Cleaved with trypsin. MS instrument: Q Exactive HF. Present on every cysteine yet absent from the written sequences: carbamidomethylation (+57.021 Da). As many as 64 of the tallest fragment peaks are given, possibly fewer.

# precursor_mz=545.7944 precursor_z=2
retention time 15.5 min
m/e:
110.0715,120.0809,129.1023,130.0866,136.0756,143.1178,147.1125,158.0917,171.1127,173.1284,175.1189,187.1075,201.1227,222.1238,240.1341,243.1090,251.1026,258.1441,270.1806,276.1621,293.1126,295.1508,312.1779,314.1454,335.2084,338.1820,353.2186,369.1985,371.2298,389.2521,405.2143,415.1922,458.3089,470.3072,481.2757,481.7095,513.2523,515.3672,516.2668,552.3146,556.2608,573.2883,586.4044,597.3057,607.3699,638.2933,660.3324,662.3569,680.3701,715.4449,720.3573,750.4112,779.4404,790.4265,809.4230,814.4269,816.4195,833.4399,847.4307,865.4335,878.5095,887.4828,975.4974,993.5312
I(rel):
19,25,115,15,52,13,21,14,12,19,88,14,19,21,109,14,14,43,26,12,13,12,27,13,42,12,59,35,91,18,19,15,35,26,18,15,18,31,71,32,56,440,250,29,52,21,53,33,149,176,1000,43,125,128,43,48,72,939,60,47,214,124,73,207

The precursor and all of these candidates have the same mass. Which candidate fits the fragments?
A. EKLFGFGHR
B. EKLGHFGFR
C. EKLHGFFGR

A, sequence EKLFGFGHR.

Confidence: 99%
Fragment ions: 110.0715 = Imm-H, 120.0809 = Imm-F, 158.0917 = y1-NH3, 175.1189 = y1, 240.1341 = b2-H2O, 258.1441 = b2, 295.1508 = y2-NH3, 312.1779 = y2, 353.2186 = b3-H2O, 369.1985 = y3, 371.2298 = b3, 389.2521 = int. KLF, 481.2757 = y8++, 516.2668 = y4, 556.2608 = y5-NH3, 573.2883 = y5, 720.3573 = y6, 816.4195 = y7-NH3, 833.4399 = y7